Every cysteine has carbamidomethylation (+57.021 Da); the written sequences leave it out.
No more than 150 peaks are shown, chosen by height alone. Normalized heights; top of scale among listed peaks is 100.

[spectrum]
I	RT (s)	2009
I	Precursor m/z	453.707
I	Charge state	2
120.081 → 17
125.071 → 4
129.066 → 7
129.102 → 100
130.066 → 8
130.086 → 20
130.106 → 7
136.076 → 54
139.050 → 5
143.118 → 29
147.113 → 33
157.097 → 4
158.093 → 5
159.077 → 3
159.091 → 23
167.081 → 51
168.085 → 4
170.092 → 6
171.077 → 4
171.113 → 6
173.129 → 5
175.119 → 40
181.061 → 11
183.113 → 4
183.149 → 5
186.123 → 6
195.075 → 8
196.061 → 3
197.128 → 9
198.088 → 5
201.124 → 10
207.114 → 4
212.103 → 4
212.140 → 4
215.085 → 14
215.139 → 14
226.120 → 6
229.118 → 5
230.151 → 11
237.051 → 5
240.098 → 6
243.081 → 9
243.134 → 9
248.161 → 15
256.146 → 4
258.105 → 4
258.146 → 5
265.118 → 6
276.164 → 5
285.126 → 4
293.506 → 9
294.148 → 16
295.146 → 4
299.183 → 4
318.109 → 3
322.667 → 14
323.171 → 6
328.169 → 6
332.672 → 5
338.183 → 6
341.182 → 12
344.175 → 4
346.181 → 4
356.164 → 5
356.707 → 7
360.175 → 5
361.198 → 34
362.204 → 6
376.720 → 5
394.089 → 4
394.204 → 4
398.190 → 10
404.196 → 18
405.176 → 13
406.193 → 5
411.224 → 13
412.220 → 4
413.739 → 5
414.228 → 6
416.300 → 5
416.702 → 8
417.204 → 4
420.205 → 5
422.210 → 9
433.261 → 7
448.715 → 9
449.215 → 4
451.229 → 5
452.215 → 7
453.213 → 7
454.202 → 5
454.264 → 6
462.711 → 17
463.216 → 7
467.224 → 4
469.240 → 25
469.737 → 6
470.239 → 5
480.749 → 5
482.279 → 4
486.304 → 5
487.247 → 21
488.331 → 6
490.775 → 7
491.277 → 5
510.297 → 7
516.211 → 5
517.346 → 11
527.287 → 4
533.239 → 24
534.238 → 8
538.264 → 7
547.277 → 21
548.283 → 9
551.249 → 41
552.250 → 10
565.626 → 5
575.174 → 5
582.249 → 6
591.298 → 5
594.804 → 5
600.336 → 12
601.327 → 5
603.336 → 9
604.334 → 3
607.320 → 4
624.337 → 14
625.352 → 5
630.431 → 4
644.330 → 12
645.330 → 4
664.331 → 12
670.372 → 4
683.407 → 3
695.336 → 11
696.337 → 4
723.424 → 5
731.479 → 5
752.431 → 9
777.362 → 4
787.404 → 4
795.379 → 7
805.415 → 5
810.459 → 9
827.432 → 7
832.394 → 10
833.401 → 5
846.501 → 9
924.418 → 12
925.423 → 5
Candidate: [Gln->pyro-Glu]-QMIEQM[Oxidation]K (confidence 0.99)
Theoretical neutral mass: 905.3987 Da
Explained intensity: 27%
Bond coverage: 6 of 6
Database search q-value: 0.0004
Protein: Serpin peptidase inhibitor, clade G (C1 inhibitor), member 1 (serping1, A0A8C4IUI1)
Protein positions: 481-487
Organism: Dicentrarchus labrax
Matched peaks: 129.102 (y1-H2O), 130.086 (y1-NH3), 130.106 (y1-H2O iso1), 147.113 (y1), 215.085 (a2), 230.151 (y2-CH4SO), 243.081 (b2), 294.148 (y2), 328.169 (a3), 332.672 (y5^2+), 356.164 (b3), 398.190 (y6^2+), 404.196 (y3-H2O), 405.176 (y3-NH3), 422.210 (y3), 533.239 (y4-H2O), 534.238 (y4-H2O iso1), 551.249 (y4), 552.250 (y4 iso1), 600.336 (y5-CH4SO), 664.331 (y5), 777.362 (y6-H2O), 795.379 (y6)
Probably co-isolated: AVIDKHIDEYR (3+, m/z 453.57): 171.113 (b2), 175.119 (y1), 338.183 (y2), 467.224 (y3), 582.249 (y4), 695.336 (y5), 832.394 (y6)

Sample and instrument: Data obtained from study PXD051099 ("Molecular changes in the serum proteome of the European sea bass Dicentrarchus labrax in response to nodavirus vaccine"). This sample is of Dicentrarchus labrax origin. Conditions of this sample: material: blood serum. Proteolysis was carried out with trypsin. The spectra were recorded on Orbitrap Exploris 480.